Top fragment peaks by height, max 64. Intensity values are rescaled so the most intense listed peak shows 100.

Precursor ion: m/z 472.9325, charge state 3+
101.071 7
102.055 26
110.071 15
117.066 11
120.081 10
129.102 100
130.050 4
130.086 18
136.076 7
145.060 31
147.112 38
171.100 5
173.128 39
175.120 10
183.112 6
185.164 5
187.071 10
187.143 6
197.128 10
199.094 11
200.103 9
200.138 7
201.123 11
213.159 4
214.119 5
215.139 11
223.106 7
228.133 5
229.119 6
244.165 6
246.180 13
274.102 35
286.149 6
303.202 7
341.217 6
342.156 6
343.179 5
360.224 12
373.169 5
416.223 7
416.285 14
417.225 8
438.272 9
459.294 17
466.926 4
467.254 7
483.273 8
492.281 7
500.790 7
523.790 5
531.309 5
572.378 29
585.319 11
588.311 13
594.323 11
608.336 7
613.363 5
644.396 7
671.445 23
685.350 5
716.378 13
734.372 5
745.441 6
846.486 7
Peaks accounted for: 147.112 y1 +K | 246.180 y2 +V | 303.202 y3 +G | 416.285 y4 +I | 531.309 y5 +D | 644.396 y6 +I | 745.441 y7 +T | 846.486 y8 +T | 492.281 y9^2 +H | 594.323 y11^2 +GF | 286.149 b5^2 | 129.102 y1-18 | 130.086 y1-17 | 483.273 y9-18^2 | 585.319 y11-18^2 | 416.223 b4-18 | 466.926 p-18^3 | 467.254 p-17^3 | 342.156 int GFH | 110.071 imm H | 120.081 imm F
Sequence: TKGFHTTIDIGVK (very high)
Backbone bonds with an ion: 10 of 12 | From protein: Calponin-3 (CNN3, Q15417) | Species: Homo sapiens
Another precursor seems to contribute: SGEVLVNVK (2+), giving 145.060 b2 | 274.102 b3 | 360.224 y3 | 373.169 b4 | 459.294 y4 | 572.378 y5 | 671.445 y6

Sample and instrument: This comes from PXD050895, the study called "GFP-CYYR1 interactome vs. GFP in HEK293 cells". Organism: Homo sapiens. Sample details: strain: HEK293; material: cell lysate; extract: GFP-Trap affinity pull-down. Enzyme: trypsin. Acquisition details: instrument Q Exactive HF-X, fragmentation HCD.